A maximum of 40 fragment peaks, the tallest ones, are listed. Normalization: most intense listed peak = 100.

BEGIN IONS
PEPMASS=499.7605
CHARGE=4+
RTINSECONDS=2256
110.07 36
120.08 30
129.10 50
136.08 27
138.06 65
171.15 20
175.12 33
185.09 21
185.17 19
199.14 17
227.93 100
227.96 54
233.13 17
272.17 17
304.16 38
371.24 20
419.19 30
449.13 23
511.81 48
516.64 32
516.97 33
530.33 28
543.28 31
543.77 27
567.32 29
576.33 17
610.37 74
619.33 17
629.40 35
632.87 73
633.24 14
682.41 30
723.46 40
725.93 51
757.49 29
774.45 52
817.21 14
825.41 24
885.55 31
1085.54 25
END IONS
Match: AM(ox)DDPSVLEHQKVELLR
Match probability: 0.99
Lower-ranked matches: nothing close
Elemental formula: C85H142N24O29S; Calculated mass: 1995.0095 Da; Bonds covered: 11 of 16; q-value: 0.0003; Precursor neutral mass: 1995.013 Da
Fragment assignments:
110.07	immonium H
175.12	y1
185.09	internal PS
449.13	b4
511.81	y8^2+
516.64	y13^3+
530.33	y4
567.32	y9-H2O^2+
576.33	y9^2+
629.40	y5
632.87	y10^2+
682.41	y11^2+
725.93	y12^2+
757.49	y6
774.45	y13^2+
885.55	y7

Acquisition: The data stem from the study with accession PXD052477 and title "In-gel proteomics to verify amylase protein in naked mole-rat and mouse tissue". The study covers Mus musculus and Heterocephalus glaber. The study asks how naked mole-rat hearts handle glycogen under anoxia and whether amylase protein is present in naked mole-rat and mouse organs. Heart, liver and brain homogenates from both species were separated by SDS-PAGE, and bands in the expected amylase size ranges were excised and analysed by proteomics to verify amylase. Sample conditions: extract: in-gel tryptic digest. The digesting enzyme was trypsin. Fragmentation by HCD; spectra measured on Orbitrap Exploris 480.